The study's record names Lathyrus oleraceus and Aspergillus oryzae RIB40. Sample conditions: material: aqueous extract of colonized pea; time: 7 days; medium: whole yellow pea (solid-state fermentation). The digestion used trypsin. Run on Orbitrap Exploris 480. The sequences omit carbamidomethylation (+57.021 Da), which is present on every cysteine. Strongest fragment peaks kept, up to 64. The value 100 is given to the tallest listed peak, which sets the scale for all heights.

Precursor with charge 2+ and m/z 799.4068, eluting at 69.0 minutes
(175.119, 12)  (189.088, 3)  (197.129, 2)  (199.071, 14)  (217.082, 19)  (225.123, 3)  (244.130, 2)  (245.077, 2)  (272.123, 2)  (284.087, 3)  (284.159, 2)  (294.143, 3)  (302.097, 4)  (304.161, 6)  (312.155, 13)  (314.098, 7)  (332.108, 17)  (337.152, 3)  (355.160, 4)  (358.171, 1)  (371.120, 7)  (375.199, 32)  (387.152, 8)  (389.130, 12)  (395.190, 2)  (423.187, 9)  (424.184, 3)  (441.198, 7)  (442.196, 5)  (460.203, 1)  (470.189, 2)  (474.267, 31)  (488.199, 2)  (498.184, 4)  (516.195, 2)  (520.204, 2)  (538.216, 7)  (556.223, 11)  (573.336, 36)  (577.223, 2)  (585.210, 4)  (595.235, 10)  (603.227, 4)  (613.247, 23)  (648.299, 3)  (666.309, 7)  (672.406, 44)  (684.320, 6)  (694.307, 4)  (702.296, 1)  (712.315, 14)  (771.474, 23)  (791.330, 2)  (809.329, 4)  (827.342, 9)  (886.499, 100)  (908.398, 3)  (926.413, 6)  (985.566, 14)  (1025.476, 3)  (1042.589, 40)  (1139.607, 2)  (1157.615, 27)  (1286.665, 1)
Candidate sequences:
- (-17.03)-QLSEDGVDVVVVAER, probability 0.99
Matched intensity: 91%; Cleavages seen: 13 of 14; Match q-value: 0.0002; Protein match: Catalase B (catB, Q877A8); Protein positions: 591-605; Taxon: Aspergillus oryzae
Fragment assignments:
175.119 y1
189.088 internal-SE-CO
197.129 a2
199.071 internal-SE-H2O
217.082 internal-SE
225.123 b2
245.077 internal-ED
272.123 internal-DGV
284.087 internal-EDG-H2O
284.159 a3
294.143 b3-H2O
302.097 internal-EDG
304.161 y2
312.155 b3
314.098 internal-SED-H2O
332.108 internal-SED
358.171 y3-NH3
375.199 y3
387.152 internal-DGVD
389.130 internal-SEDG
423.187 b4-H2O
441.198 b4
474.267 y4
538.216 b5-H2O
556.223 b5
573.336 y5
595.235 b6-H2O
613.247 b6
672.406 y6
684.320 a7
694.307 b7-H2O
712.315 b7
771.474 y7
809.329 b8-H2O
827.342 b8
886.499 y8
908.398 b9-H2O
926.413 b9
985.566 y9
1025.476 b10
1042.589 y10
1139.607 y11-H2O
1157.615 y11
1286.665 y12